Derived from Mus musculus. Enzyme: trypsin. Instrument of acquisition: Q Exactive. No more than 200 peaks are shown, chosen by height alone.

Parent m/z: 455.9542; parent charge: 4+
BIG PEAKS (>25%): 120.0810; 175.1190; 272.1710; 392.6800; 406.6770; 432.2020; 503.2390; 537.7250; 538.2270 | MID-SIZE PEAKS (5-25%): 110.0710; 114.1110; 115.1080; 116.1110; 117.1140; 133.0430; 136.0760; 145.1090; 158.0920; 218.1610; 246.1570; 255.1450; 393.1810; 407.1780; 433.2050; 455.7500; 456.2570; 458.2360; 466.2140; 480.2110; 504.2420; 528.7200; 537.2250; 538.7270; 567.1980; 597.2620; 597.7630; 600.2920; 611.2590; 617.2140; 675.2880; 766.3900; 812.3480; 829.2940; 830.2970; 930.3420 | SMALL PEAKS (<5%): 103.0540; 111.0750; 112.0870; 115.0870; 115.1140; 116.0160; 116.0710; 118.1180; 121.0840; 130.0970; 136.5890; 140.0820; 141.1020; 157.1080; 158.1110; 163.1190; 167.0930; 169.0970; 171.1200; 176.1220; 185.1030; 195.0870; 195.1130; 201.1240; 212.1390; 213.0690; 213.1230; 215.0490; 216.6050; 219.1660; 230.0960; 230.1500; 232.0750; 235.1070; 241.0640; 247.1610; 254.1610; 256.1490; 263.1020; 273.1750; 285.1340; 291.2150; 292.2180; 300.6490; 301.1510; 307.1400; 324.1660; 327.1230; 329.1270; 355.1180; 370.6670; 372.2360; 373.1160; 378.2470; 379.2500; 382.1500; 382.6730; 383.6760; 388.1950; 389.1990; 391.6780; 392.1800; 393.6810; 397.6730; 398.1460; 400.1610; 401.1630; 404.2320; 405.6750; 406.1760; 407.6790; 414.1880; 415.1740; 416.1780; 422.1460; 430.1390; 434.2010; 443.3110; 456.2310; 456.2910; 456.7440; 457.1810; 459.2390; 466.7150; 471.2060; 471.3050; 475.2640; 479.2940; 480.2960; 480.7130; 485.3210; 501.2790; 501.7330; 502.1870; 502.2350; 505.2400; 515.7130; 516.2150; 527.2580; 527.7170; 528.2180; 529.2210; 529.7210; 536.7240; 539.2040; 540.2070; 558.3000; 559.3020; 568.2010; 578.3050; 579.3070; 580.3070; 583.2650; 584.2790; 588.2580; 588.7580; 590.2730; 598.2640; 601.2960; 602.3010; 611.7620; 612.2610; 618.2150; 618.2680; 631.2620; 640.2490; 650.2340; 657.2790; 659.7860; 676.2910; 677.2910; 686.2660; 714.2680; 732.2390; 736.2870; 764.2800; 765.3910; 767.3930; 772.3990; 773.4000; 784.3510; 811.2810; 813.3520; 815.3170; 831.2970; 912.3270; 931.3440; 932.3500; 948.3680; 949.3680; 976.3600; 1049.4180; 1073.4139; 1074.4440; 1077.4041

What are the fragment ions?
- 110.0710: Imm-H
- 111.0750: Imm-H M+1
- 112.0870: Imm-R-NH3
- 114.1110: tag reporter
- 115.1080: tag reporter
- 115.1140: tag reporter
- 116.1110: tag reporter
- 117.1140: tag reporter
- 118.1180: tag reporter M+1
- 120.0810: Imm-F
- 121.0840: Imm-F M+1
- 133.0430: Imm-C(cam)
- 136.5890: y2++
- 141.1020: internal PA-CO
- 145.1090: cleaved tag
- 157.1080: y1-H2O
- 158.0920: y1-NH3
- 167.0930: internal GH-CO
- 169.0970: internal PA
- 175.1190: y1
- 176.1220: y1 M+1
- 195.0870: internal GH
- 216.6050: y3++
- 218.1610: a1
- 219.1660: a1 M+1
- 232.0750: internal AC[Carbamidomethyl]
- 235.1070: internal FD-CO
- 246.1570: b1
- 247.1610: b1 M+1
- 254.1610: y2-H2O
- 255.1450: y2-NH3
- 256.1490: y2-NH3 M+1
- 263.1020: internal FD
- 272.1710: y2
- 273.1750: y2 M+1
- 285.1340: internal HF
- 300.6490: y5++
- 301.1510: y5++ M+1
- 329.1270: internal PAC[Carbamidomethyl]
- 355.1180: internal C[Carbamidomethyl]GH
- 373.1160: internal PDC[Carbamidomethyl]
- 397.6730: b6-H2O++
- 400.1610: internal HFD
- 401.1630: internal HFD M+1
- 406.6770: b6++
- 407.1780: b6++ M+1
- 407.6790: b6++ M+2
- 415.1740: y3-NH3
- 416.1780: y3-NH3 M+1
- 430.1390: internal PDC[Carbamidomethyl]G
- 432.2020: y3
- 433.2050: y3 M+1
- 457.1810: internal GHFD
- 458.2360: b3
- 459.2390: b3 M+1
- 471.2060: b7-H2O++
- 480.2110: b7++
- 480.7130: b7++ M+1
- 502.1870: internal C[Carbamidomethyl]GHF
- 503.2390: y4
- 504.2420: y4 M+1
- 528.7200: b8-H2O++
- 529.2210: b8-H2O++ M+1
- 529.7210: b8-H2O++ M+2
- 537.7250: b8++
- 538.2270: b8++ M+1
- 538.7270: b8++ M+2
- 567.1980: internal PDC[Carbamidomethyl]GH
- 568.2010: internal PDC[Carbamidomethyl]GH M+1
- 583.2650: y5-NH3
- 590.2730: a4
- 600.2920: y5
- 601.2960: y5 M+1
- 602.3010: y5 M+2
- 611.2590: b9++
- 611.7620: b9++ M+1
- 612.2610: b9++ M+2
- 618.2680: b4
- 657.2790: b5-H2O
- 659.7860: b10++
- 675.2880: b5
- 676.2910: b5 M+1
- 677.2910: b5 M+2
- 714.2680: internal PDC[Carbamidomethyl]GHF
- 784.3510: a6
- 812.3480: b6
- 813.3520: b6 M+1
- 1074.4440: b8

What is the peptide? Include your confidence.
[iTRAQ4plex]-TPDC[Carbamidomethyl]GHFDFPAC[Carbamidomethyl]PR
ID confidence: 99%